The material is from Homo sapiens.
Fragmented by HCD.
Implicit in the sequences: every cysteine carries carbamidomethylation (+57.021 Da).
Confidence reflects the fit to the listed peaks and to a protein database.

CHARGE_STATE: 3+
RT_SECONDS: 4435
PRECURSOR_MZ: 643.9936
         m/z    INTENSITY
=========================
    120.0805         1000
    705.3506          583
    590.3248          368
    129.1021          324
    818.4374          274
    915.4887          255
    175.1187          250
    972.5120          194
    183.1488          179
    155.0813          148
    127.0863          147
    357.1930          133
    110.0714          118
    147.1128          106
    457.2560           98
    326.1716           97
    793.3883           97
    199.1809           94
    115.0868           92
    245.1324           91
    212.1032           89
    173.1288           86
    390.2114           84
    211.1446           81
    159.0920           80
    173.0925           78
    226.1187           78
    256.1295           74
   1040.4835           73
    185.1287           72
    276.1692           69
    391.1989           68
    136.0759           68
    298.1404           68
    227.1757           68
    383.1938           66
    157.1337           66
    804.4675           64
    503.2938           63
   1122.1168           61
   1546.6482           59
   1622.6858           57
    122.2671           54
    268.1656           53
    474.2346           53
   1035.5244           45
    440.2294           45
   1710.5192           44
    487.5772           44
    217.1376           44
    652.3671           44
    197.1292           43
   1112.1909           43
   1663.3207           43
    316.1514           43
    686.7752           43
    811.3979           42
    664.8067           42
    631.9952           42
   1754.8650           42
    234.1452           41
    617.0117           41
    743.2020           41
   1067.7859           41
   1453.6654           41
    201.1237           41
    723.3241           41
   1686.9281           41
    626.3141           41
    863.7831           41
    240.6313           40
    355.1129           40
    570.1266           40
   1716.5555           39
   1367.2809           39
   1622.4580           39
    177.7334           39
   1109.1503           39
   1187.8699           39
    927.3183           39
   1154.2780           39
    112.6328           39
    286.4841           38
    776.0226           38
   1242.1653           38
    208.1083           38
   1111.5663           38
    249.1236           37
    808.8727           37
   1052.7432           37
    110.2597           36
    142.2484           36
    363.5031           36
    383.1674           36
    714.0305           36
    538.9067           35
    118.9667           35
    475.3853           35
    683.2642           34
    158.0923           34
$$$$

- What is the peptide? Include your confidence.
  FKDFTATFGPLDSLNTR (high, 98%)

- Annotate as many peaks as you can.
  Imm-F (120.0805) | y6 (705.3506) | y5 (590.3248) | y7 (818.4374) | y8 (915.4887) | y1 (175.1187) | y9 (972.5120) | int(PLD) (326.1716) | b7-H2O (793.3883) | y3 (390.2114) | b2 (276.1692) | b3 (391.1989) | int(LDS-H2O) (298.1404) | int(GPLD) (383.1938) | y4 (503.2938) | int(GPL) (268.1656) | int(LDS) (316.1514) | b7 (811.3979) | y1-NH3 (158.0923)

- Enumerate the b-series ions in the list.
  b2, b3 and b7.

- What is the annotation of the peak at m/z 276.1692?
  You are looking at b2 at m/z 276.1692, which corresponds to the first 2 residues (FK), charge 1+.